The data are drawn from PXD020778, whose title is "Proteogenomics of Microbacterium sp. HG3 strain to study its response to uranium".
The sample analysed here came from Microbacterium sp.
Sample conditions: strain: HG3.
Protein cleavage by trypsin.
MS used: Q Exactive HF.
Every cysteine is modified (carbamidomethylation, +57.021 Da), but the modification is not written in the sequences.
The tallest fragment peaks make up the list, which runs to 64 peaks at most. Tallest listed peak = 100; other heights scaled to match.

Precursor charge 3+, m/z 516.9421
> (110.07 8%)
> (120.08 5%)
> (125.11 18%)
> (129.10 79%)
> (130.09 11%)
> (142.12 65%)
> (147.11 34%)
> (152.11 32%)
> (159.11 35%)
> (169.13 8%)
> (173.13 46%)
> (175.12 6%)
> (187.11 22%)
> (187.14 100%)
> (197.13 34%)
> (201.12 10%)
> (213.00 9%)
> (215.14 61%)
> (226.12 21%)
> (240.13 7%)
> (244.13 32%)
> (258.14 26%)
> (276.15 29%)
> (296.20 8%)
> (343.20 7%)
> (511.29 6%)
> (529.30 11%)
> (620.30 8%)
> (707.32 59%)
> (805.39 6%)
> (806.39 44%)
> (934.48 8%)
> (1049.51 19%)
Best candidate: LTVSVDKVSGSAEQ[Deamidated]K
Assignment confidence: very high, 99%
PTMs: deamidation on Q14
Molecular formula: C65H113N17O26
Calculated mass: 1547.8043 Da
Share of listed intensity explained: 77%
Cleavages seen: 8 of 14
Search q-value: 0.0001
Order not shown by the fragments: L1-T2, V3-V5, G10-E13
Fragment annotation: {"y1-H2O": 129.10, "y1-NH3": 130.09, "y1": 147.11, "int(VS-CO)": 159.11, "int(TV-CO)": 173.13, "int(VS)": 187.11, "a2": 187.14, "b2-H2O": 197.13, "int(TV)": 201.12, "b2": 215.14, "int(DK)": 244.13, "y2-H2O": 258.14, "y2": 276.15, "b3-H2O": 296.20, "int(VDK)": 343.20, "y6": 620.30, "y7": 707.32, "y8": 806.39, "y9": 934.48, "y10": 1049.51}